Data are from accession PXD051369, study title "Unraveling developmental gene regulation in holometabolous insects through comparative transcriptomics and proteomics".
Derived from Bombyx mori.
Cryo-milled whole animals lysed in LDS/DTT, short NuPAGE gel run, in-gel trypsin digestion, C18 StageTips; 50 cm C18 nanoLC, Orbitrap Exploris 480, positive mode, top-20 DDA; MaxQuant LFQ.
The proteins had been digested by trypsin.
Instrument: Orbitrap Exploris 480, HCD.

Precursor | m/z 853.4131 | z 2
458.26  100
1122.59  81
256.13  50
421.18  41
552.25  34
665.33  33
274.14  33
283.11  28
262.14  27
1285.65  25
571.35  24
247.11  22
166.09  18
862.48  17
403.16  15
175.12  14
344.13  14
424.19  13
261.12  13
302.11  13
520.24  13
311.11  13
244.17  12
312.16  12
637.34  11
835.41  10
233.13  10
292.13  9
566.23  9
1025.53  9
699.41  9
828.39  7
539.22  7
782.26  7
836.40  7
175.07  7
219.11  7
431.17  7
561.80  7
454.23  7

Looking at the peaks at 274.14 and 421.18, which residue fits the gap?
The step is 147.04; methionine (M) with oxidation has residue mass 147.04 and matches it.

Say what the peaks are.
y2 +DK 262.14; y4 +PV 458.26; y5 +L 571.35; y6 +Q 699.41; y7 +Y 862.48; y8 +Y 1025.53; y9 +P 1122.59; y9^2+ 561.80; y10 +Y 1285.65; b2 +SS 175.07; b3 +V 274.14; b4 +M[Oxidation] 421.18; b3-H2O 256.13; b4-H2O 403.16; b5-CH4SO 520.24; b5-H2O 566.23; internal-YP-CO 233.13; internal-VM[Oxidation] 247.11; internal-YP 261.12; internal-M[Oxidation]Y-CO 283.11; internal-YQ 292.13; internal-M[Oxidation]Y 311.11; internal-PVD 312.16; internal-YPY 424.19; internal-PYYQ 552.25; internal-PYYQL 665.33

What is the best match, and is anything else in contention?
SSVM[Oxidation]YPYYQLPVDK, 99%

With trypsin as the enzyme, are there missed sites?
No.

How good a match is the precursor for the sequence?
m/z (calc) = 853.4107; error = +2.8 ppm.

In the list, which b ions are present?
b2, b3 and b4.

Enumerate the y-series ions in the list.
y2, y4, y5, y6, y7, y8, y9 and y10.